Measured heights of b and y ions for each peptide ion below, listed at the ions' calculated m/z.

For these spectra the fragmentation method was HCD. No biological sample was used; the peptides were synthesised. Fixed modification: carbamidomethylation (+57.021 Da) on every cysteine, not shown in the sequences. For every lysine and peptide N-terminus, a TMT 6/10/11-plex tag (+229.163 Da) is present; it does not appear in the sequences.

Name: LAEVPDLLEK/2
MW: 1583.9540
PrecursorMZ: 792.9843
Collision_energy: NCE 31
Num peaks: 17
343.254 39 b1
376.276 25 y1
414.291 15 b2
505.318 8 y2
543.334 50 b3
618.402 7 y3
642.402 76 b4
731.486 33 y4
846.513 2 y5
854.482 26 b6
943.566 100 y6
967.566 8 b7
1042.635 19 y7
1080.650 8 b8
1171.677 11 y8
1209.693 11 b9
1242.714 26 y9

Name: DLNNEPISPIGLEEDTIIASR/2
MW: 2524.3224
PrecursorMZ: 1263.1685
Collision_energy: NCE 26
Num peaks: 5
345.197 25 b1
660.404 50 y6
815.410 100 b5
1025.547 25 b7
1112.578 25 b8

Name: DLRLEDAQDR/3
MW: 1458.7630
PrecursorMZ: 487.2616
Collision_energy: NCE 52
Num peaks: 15
175.119 87 y1
290.146 8 y2
307.695 16 b3^2
345.197 100 b1
364.237 2 b4^2
418.204 5 y3
428.758 10 b5^2
458.281 23 b2
486.272 27 b6^2
489.242 38 y4
521.790 1 b7^2
558.294 3 y9^2
604.269 9 y5
733.311 6 y6
846.395 5 y7

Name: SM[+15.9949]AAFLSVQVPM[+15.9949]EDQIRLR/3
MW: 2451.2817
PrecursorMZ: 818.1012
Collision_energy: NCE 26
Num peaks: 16
175.119 29 y1
288.203 7 y2
317.202 7 b1
343.227 100 y5^2
400.741 21 y6^2
587.306 21 y9^2
606.312 21 b4
685.447 14 y5
753.380 29 b5
800.474 7 y6
866.464 14 b6
953.496 21 b7
1052.565 14 b8
1173.604 14 y9
1180.623 14 b9
1279.692 7 b10

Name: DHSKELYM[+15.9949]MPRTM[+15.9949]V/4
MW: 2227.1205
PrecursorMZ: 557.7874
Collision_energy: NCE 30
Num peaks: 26
118.086 6 y1
241.632 6 b2^2
285.148 9 b3^2
309.520 9 b4^3
310.165 9 y5^2
345.197 12 b1
352.534 97 b5^3
390.229 97 b6^3
444.583 69 b7^3
463.777 9 b4^2
482.256 6 b2
493.595 100 b8^3
522.270 3 y4
528.298 56 b5^2
537.275 16 b9^3
584.840 62 b6^2
619.323 91 y5
621.660 3 b11^3
655.343 12 b12^3
666.372 47 b7^2
704.354 19 b13^3
739.889 28 b8^2
750.364 28 y6
805.410 3 b9^2
897.399 16 y7
1060.462 6 y8

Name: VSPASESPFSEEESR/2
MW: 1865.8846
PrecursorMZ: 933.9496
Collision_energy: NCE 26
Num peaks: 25
175.119 15 y1
262.151 47 y2
329.239 100 b1
391.194 20 y3
416.271 97 b2
520.236 22 y4
584.361 14 b4
671.393 8 b5
726.318 6 y13^2
736.311 4 y6
769.834 16 y14^2
800.435 40 b6
887.467 33 b7
980.432 25 y8
1067.464 37 y9
1131.588 8 b9
1196.507 8 y10
1218.620 5 b10
1283.539 12 y11
1347.663 14 b11
1451.629 68 y13
1476.706 12 b12
1538.661 71 y14
1605.748 22 b13
1692.780 7 b14

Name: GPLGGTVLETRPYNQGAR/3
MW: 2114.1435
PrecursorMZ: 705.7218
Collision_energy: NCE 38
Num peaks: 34
175.119 45 y1
246.156 4 y2
287.192 30 b1
303.178 7 y3
384.244 3 b2
403.201 9 y7^2
431.236 5 y4
481.252 4 y8^2
497.328 11 b3
531.776 100 y9^2
545.279 7 y5
554.350 7 b4
596.297 2 y10^2
611.371 15 b5
652.839 3 y11^2
655.885 22 b11^2
702.373 2 y12^2
708.342 5 y6
712.419 44 b6
752.897 1 y13^2
781.408 3 y14^2
785.943 2 b13^2
805.395 53 y7
809.918 11 y15^2
811.488 32 b7
842.965 7 b14^2
866.460 4 y16^2
906.994 8 b15^2
914.987 16 y17^2
924.572 10 b8
935.505 8 b16^2
971.023 16 b17^2
1053.614 18 b9
1062.544 2 y9

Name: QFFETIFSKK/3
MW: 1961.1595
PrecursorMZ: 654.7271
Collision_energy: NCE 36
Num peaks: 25
120.081 20 imm. F
358.229 100 b1
376.276 61 y1
410.786 19 y3^2
484.321 42 y4^2
505.297 51 b2
540.863 17 y5^2
591.387 47 y6^2
652.366 30 b3
729.442 35 y8^2
733.534 18 y2
781.408 45 b4
793.953 12 b9^2
802.976 72 y9^2
820.566 35 y3
882.456 43 b5
967.634 42 y4
995.540 17 b6
1080.718 13 y5
1142.608 8 b7
1181.766 12 y6
1229.640 5 b8
1310.808 8 y7
1457.877 5 y8
1604.945 4 y9

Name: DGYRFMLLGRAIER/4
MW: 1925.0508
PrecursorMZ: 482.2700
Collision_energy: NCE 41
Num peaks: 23
175.119 100 y1
272.168 6 y7^3
304.162 15 y2
345.197 28 b1
351.206 9 y6^2
361.195 29 b4^2
402.219 30 b2
407.748 11 y7^2
417.246 17 y3
434.729 16 b5^2
464.290 32 y8^2
480.266 15 b10^3
488.283 31 y4
500.250 38 b6^2
527.961 33 y13^3
529.811 28 y9^2
541.639 6 b12^3
556.792 23 b7^2
565.282 16 b3
584.654 8 b13^3
603.345 30 y10^2
641.844 9 b9^2
701.405 7 y6

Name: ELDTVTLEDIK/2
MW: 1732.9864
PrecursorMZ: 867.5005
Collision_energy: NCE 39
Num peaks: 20
359.213 60 b1
376.276 53 y1
472.297 20 b2
489.360 94 y2
587.324 100 b3
604.387 25 y3
688.371 44 b4
733.429 17 y4
787.440 31 b5
846.513 14 y5
888.488 25 b6
947.561 26 y6
1001.572 7 b7
1046.630 9 y7
1130.614 10 b8
1147.677 18 y8
1245.641 28 b9
1262.704 6 y9
1358.725 3 b10
1375.788 4 y10

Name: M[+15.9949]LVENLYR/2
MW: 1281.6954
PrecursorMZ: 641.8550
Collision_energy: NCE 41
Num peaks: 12
175.119 100 y1
338.182 13 y2
377.206 8 b1
451.266 8 y3
490.290 11 b2
565.309 45 y4
589.358 11 b3
694.352 11 y5
718.401 17 b4
793.420 24 y6
832.444 12 b5
906.504 34 y7

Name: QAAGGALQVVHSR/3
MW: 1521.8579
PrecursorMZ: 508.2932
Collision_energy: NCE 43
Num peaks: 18
175.119 21 y1
200.109 13 y3^2
249.643 4 y4^2
262.151 19 y2
299.177 1 y5^2
358.229 27 b1
399.210 30 y3
429.266 37 b2
498.278 42 y4
500.303 20 b3
557.324 21 b4
597.347 40 y5
614.346 100 b5
685.383 84 b6
725.405 26 y6
798.467 15 b7
838.489 5 y7
926.526 6 b8

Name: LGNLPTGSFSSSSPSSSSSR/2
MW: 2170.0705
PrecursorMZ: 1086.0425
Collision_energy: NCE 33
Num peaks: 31
175.119 14 y1
262.151 4 y2
343.254 41 b1
349.183 5 y3
400.276 17 b2
436.215 6 y4
514.319 88 b3
523.247 4 y5
610.279 2 y6
627.403 100 b4
707.332 22 y7
724.456 3 b5
772.845 7 y16^2
794.364 9 y8
825.503 9 b6
829.387 3 y17^2
881.396 6 y9
968.428 7 y10
969.557 6 b8
1055.460 10 y11
1116.625 5 b9
1202.528 5 y12
1289.560 3 y13
1290.689 3 b11
1346.582 8 y14
1377.721 4 b12
1447.630 4 y15
1464.753 6 b13
1544.682 38 y16
1657.766 4 y17
1828.831 4 y19